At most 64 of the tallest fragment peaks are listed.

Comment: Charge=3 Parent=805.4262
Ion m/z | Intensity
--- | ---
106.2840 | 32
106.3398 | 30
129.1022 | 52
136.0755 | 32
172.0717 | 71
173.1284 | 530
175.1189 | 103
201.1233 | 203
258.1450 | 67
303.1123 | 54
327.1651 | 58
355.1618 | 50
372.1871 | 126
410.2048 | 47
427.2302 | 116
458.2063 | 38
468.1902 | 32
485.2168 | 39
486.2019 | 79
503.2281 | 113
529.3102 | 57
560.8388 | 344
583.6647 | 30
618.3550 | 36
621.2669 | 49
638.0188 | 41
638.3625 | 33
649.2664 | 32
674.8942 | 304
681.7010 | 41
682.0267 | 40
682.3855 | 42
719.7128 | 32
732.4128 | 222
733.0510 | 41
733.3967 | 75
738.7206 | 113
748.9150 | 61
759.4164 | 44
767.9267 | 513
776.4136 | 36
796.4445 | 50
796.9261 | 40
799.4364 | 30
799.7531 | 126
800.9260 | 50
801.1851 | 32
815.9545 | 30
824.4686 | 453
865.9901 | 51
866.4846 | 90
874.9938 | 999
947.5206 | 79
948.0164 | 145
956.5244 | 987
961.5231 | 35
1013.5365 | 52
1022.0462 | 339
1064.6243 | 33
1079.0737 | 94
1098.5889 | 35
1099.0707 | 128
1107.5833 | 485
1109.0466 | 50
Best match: SLGNMYTLADLDKLGHRPSAVR
Est. probability: 0.99
PTMs: none | Calculated mass: 2413.2536 Da | Mass error: +1.3 ppm | Intensity explained: 86% | Cleavages seen: 14 of 21 | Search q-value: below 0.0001 | Protein: Cysteine--tRNA ligase (cysS, B2UQX2)
Fragment annotation:
- y1, 175.1189
- y5, 529.3102
- y10^2, 560.8388
- y11^2, 618.3550
- y12^2, 674.8942
- y13^2, 732.4128
- y14^2, 767.9267
- y15^2, 824.4686
- y16^2, 874.9938
- y17^2, 956.5244
- y18^2, 1022.0462
- y19^2, 1079.0737
- y19^3, 719.7128
- y20^2, 1107.5833
- y20^3, 738.7206
- y21^3, 776.4136
- b2, 201.1233
- b3, 258.1450
- b4, 372.1871
- b5, 503.2281
- y14-NH3^2, 759.4164
- y15-NH3^2, 815.9545
- y16-H2O^2, 865.9901
- y16-NH3^2, 866.4846
- y17-H2O^2, 947.5206
- y17-NH3^2, 948.0164
- y18-NH3^2, 1013.5365
- y20-NH3^2, 1099.0707
- b4-NH3, 355.1618
- b5-H2O, 485.2168
- b5-NH3, 486.2019
- b6-NH3, 649.2664
- a2, 173.1284
- precursor-NH3^3, 799.7531
- int(GN), 172.0717
- int(GNM), 303.1123
- immonium Y, 136.0755

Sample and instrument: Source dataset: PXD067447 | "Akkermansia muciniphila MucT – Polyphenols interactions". Organism: Akkermansia muciniphila ATCC BAA-835. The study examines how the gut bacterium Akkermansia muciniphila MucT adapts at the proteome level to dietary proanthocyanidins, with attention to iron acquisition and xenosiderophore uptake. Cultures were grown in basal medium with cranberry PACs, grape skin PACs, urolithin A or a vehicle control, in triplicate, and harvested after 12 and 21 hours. Conditions of this sample: strain: MucT (ATCC BAA-835); material: cells; medium: basal medium; treatment: vehicle control; time: 21 h. The peptides come from proteins digested with trypsin. Acquisition: HCD on Orbitrap Exploris 480.